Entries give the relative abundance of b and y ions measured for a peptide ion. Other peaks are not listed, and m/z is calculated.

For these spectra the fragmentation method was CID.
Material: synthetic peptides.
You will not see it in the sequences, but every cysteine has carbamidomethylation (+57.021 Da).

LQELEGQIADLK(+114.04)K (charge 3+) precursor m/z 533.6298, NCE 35
242.150	0.13 <b2>
251.671	0.01 <y3²⁺>
344.703	0.11 <y5²⁺>
371.193	0.06 <b3>
389.251	0.07 <y2>
401.245	0.10 <y6²⁺>
465.274	0.01 <y7²⁺>
484.277	0.07 <b4>
493.785	0.07 <y8²⁺>
502.335	0.10 <y3>
558.306	0.05 <y9²⁺>
613.319	0.11 <b5>
614.848	0.10 <y10²⁺>
617.362	0.40 <y4>
670.341	0.32 <b6>
679.370	1.00 <y11²⁺>
688.399	0.55 <y5>
726.888	0.03 <b12²⁺>
743.399	0.13 <y12²⁺>
798.399	0.35 <b7>
801.483	0.12 <y6>
911.483	0.07 <b8>
986.563	0.01 <y8>
1097.547	0.02 <b10>

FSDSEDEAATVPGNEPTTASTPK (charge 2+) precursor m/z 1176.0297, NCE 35
802.430	0.04 <y8>
881.316	0.02 <b8>
931.473	0.02 <y9>
952.353	0.04 <b9>
1045.516	0.02 <y10>
1053.401	0.03 <b10>
1102.537	0.01 <y11>
1152.469	0.11 <b11>
1199.590	1.00 <y12>
1298.659	0.08 <y13>
1399.706	0.07 <y14>
1470.743	0.03 <y15>
1541.781	0.01 <y16>

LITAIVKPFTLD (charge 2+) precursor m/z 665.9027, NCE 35
227.175	0.07 <b2>
247.129	0.07 <y2>
328.223	0.06 <b3>
348.177	0.02 <y3>
399.260	0.24 <b4>
466.776	0.03 <y8²⁺>
492.318	0.02 <b9²⁺>
495.245	0.04 <y4>
512.344	0.42 <b5>
542.842	0.15 <b10²⁺>
552.819	0.12 <y10²⁺>
592.298	0.43 <y5>
599.384	0.53 <b11²⁺>
609.361	0.17 <y11²⁺>
611.413	0.61 <b6>
720.393	0.60 <y6>
739.508	0.16 <b7>
819.461	1.00 <y7>
836.560	0.02 <b8>
932.545	0.34 <y8>
983.629	0.07 <b9>
1003.582	0.13 <y9>
1084.677	0.30 <b10>
1104.630	0.39 <y10>
1217.714	0.01 <y11>

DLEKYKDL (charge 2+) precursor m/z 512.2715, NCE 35
229.118	0.27 <b2>
243.632	0.04 <b4²⁺>
247.129	0.17 <y2>
325.163	0.01 <b5²⁺>
333.695	0.02 <y5²⁺>
358.161	0.12 <b3>
375.224	0.09 <y3>
389.211	0.30 <b6²⁺>
398.216	0.18 <y6²⁺>
446.724	1.00 <b7²⁺>
454.758	0.78 <y7²⁺>
486.256	0.34 <b4>
538.287	0.25 <y4>
649.319	0.18 <b5>
666.382	0.50 <y5>
777.414	0.49 <b6>
795.425	0.65 <y6>
892.441	0.07 <b7>

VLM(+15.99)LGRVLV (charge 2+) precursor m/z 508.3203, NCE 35
213.160	0.08 <b2>
231.170	0.05 <y2>
330.239	0.02 <y3>
343.705	0.03 <b6²⁺>
360.195	0.16 <b3>
393.239	0.21 <b7²⁺>
402.244	0.30 <y7²⁺>
449.781	1.00 <b8²⁺>
458.786	0.15 <y8²⁺>
473.279	0.10 <b4>
486.340	0.36 <y4>
530.301	0.02 <b5>
543.361	0.23 <y5>
656.445	0.23 <y6>
686.402	0.05 <b6>
785.470	0.25 <b7>
803.481	0.21 <y7>
898.554	0.14 <b8>
916.565	0.01 <y8>

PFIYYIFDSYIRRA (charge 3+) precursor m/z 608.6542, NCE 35
245.128	0.07 <b2>
358.213	0.03 <b3>
383.222	0.05 <y6²⁺>
514.270	0.02 <y8²⁺>
570.812	0.05 <y9²⁺>
652.343	0.08 <y10²⁺>
733.875	0.23 <y11²⁺>
765.437	0.02 <y6>
790.417	1.00 <y12²⁺>
863.951	0.12 <y13²⁺>

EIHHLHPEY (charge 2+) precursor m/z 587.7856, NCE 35
311.124	0.02 <y2>
380.193	0.12 <b3>
384.201	0.01 <b6²⁺>
398.193	0.01 <y6²⁺>
408.177	1.00 <y3>
432.727	0.03 <b7²⁺>
466.722	0.49 <y7²⁺>
497.249	0.23 <b8²⁺>
517.252	0.08 <b4>
523.264	0.07 <y8²⁺>
545.235	0.10 <y4>
630.336	0.12 <b5>
658.320	0.12 <y5>
767.395	0.81 <b6>
795.378	0.25 <y6>
932.437	0.05 <y7>

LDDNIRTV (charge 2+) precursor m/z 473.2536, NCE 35
219.134	0.20 <y2>
229.118	0.40 <b2>
344.145	0.20 <b3>
359.198	0.07 <y6²⁺>
375.235	0.87 <y3>
414.714	0.47 <b7²⁺>
416.712	0.13 <y7²⁺>
458.188	0.27 <b4>
488.319	0.27 <y4>
571.272	0.27 <b5>
602.362	0.20 <y5>
717.389	1.00 <y6>
727.373	0.27 <b6>
828.421	0.13 <b7>
832.416	0.27 <y7>

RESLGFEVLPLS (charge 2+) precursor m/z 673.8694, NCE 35
316.187	0.37 <y3>
373.183	0.02 <b3>
429.271	0.11 <y4>
459.738	0.02 <b8²⁺>
486.267	0.02 <b4>
516.280	0.07 <b9²⁺>
528.339	0.02 <y5>
543.289	0.02 <b5>
564.806	0.15 <b10²⁺>
621.348	0.27 <b11²⁺>
657.382	0.05 <y6>
690.357	0.05 <b6>
819.400	0.03 <b7>
918.468	0.16 <b8>
974.556	0.03 <y9>
1031.552	1.00 <b9>

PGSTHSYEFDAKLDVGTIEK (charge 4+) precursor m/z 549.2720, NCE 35
240.614	0.09 <b5²⁺>
242.114	0.02 <b3>
274.158	0.02 <y5²⁺>
276.155	0.09 <y2>
284.130	0.11 <b6²⁺>
343.161	0.05 <b4>
365.661	0.06 <b7²⁺>
381.206	0.02 <y7²⁺>
389.239	0.03 <y3>
396.887	0.03 <y11³⁺>
430.183	0.16 <b8²⁺>
437.748	0.06 <y8²⁺>
440.867	0.03 <b12³⁺>
445.910	0.06 <y12³⁺>
478.561	0.02 <b13³⁺>
480.220	0.19 <b5>
490.287	0.08 <y4>
501.795	0.12 <y9²⁺>
503.717	0.09 <b9²⁺>
516.904	0.15 <b14³⁺>
537.314	1.00 <y10²⁺>
543.279	0.44 <y14³⁺>
561.230	0.47 <b10²⁺>
567.252	0.05 <b6>
568.934	0.01 <b16³⁺>
572.289	0.06 <y15³⁺>
594.827	0.04 <y11²⁺>
596.749	0.08 <b11²⁺>
602.616	0.03 <b17³⁺>
617.976	0.15 <y16³⁺>
640.311	0.02 <b18³⁺>
646.377	0.27 <y6>
651.658	0.08 <y17³⁺>
660.796	0.07 <b12²⁺>
668.361	0.34 <y12²⁺>
680.669	0.05 <y18³⁺>
683.325	0.11 <b19³⁺>
699.676	0.29 <y19³⁺>
717.338	0.08 <b13²⁺>
730.315	0.07 <b7>
732.883	0.32 <y13²⁺>
761.404	0.29 <y7>
774.852	0.15 <b14²⁺>
814.414	0.21 <y14²⁺>
824.386	0.01 <b15²⁺>
857.930	0.23 <y15²⁺>
859.358	0.11 <b8>
874.488	0.24 <y8>
903.421	0.08 <b17²⁺>
959.963	0.03 <b18²⁺>
1006.427	0.02 <b9>
1024.484	0.03 <b19²⁺>
1121.453	0.02 <b10>
1192.491	0.03 <b11>

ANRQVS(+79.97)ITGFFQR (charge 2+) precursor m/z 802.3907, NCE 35
303.178	0.06 <y2>
342.188	0.12 <b3>
378.195	0.01 <y6²⁺>
450.246	0.31 <y3>
470.247	0.19 <b4>
475.726	0.02 <b8²⁺>
569.315	0.38 <b5>
577.771	0.03 <b10²⁺>
597.314	0.18 <y4>
631.800	0.01 <y10²⁺>
651.306	0.04 <b11²⁺>
654.336	0.63 <y5>
709.851	0.34 <y11²⁺>
715.335	0.02 <b12²⁺>
736.314	0.23 <b6>
755.383	1.00 <y6>
849.398	0.08 <b7>
868.468	0.62 <y7>
950.445	0.06 <b8>
1007.467	0.07 <b9>
1035.466	0.31 <y8>
1134.534	0.05 <y9>
1154.535	0.17 <b10>
1301.604	0.08 <b11>
1429.662	0.11 <b12>

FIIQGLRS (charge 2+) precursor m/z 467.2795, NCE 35
261.160	0.53 <b2>
262.151	0.18 <y2>
337.203	0.30 <y6²⁺>
374.244	0.16 <b3>
375.235	0.08 <y3>
393.745	0.02 <y7²⁺>
414.758	0.53 <b7²⁺>
432.257	0.39 <y4>
502.302	0.11 <b4>
559.324	0.04 <b5>
560.315	0.42 <y5>
672.408	0.15 <b6>
673.399	1.00 <y6>
786.483	0.02 <y7>